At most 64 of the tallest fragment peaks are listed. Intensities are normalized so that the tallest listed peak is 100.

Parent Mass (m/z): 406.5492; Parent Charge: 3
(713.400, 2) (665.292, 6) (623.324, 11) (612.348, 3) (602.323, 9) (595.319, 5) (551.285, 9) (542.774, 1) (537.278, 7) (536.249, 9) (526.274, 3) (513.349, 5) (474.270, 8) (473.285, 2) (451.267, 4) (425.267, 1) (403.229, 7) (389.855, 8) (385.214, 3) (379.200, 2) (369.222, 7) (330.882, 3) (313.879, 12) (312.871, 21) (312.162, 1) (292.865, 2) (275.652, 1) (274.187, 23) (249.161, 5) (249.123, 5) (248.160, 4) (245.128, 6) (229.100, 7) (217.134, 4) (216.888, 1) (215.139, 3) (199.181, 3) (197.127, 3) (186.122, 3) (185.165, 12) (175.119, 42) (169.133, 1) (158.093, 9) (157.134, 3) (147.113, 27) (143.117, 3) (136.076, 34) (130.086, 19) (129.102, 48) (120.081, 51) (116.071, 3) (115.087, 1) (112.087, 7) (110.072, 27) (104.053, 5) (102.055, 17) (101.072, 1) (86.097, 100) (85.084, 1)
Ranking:
#1 KLESHPFMTK (very high, 99%)
Modifications: none
Chemical formula: C55H88N14O15S
Calculated monoisotopic mass: 1216.6274 Da
Error: -1.4 ppm
Neutral mass: 1216.626 Da
Peaks accounted for:
(713.400, 2)[unassigned] (665.292, 6)[unassigned] (623.324, 11)[y5] (612.348, 3)[unassigned] (602.323, 9)[unassigned] (595.319, 5)[b5] (551.285, 9)[unassigned] (542.774, 1)[unassigned] (537.278, 7)[unassigned] (536.249, 9)[unassigned] (526.274, 3)[y4] (513.349, 5)[unassigned] (474.270, 8)[unassigned] (473.285, 2)[unassigned] (451.267, 4)[unassigned] (425.267, 1)[unassigned] (403.229, 7)[unassigned] (389.855, 8)[unassigned] (385.214, 3)[unassigned] (379.200, 2)[y3] (369.222, 7)[unassigned] (330.882, 3)[unassigned] (313.879, 12)[unassigned] (312.871, 21)[unassigned] (312.162, 1)[y5(2+)] (292.865, 2)[unassigned] (275.652, 1)[unassigned] (274.187, 23)[unassigned] (249.161, 5)[unassigned] (249.123, 5)[unassigned] (248.160, 4)[y2] (245.128, 6)[internal PF] (229.100, 7)[unassigned] (217.134, 4)[internal PF-CO] (216.888, 1)[unassigned] (215.139, 3)[unassigned] (199.181, 3)[unassigned] (197.127, 3)[unassigned] (186.122, 3)[unassigned] (185.165, 12)[unassigned] (175.119, 42)[unassigned] (169.133, 1)[unassigned] (158.093, 9)[unassigned] (157.134, 3)[unassigned] (147.113, 27)[y1] (143.117, 3)[unassigned] (136.076, 34)[unassigned] (130.086, 19)[y1-NH3] (129.102, 48)[y1-H2O] (120.081, 51)[Imm-F] (116.071, 3)[y2-NH3(2+)] (115.087, 1)[unassigned] (112.087, 7)[unassigned] (110.072, 27)[Imm-H] (104.053, 5)[Imm-M] (102.055, 17)[Imm-E] (101.072, 1)[unassigned] (86.097, 100)[Imm-L/I] (85.084, 1)[unassigned]

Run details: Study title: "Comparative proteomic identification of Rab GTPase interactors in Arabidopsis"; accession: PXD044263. The sample under study is from Arabidopsis thaliana. The sample: strain: Col-0; material: roots; treatment: naphthyl acetic acid; dose: 5 µM; time: 3 days after treatment (17 days growth); medium: 0.3x Murashige and Skoog, 1% sucrose, liquid; extract: anti-GFP co-immunoprecipitation of crosslinked microsomes. Cleaved with trypsin. Instrument | Q Exactive.